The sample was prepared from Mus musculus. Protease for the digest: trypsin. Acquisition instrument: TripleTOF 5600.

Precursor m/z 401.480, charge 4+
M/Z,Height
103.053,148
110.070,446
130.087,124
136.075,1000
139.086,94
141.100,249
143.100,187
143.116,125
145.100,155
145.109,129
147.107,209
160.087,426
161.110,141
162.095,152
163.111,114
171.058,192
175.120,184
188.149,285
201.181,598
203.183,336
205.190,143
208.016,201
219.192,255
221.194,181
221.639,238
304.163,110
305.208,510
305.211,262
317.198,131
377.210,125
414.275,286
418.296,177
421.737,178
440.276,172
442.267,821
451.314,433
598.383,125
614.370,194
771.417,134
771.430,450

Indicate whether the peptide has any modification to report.
The answer is yes: an iTRAQ 8-plex tag on the N-terminus and an iTRAQ 8-plex tag on K8.

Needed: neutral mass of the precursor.
Subtract 1.00728 from the m/z and multiply the result by 4: 1601.891 Da.

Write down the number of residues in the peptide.
8 residues in total.

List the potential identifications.
[+304.2054]-HLTDAYFK[+304.2054] 98%

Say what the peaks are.
451.314  y1
598.383  y2
442.267  b1
221.639  b1 2+
771.430  b4
421.737  b5 2+
377.210  b4-H2O 2+
414.275  a1
110.070  H immonium
136.075  Y immonium
305.211  intact tag

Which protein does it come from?
Large ribosomal subunit protein eL6 (Rpl6, P47911), residues 219 to 226.

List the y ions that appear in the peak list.
y1 and y2.

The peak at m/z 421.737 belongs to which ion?
Identity of m/z 421.737: b5 2+ - the first 5 residues (HLTDA), charge 2+.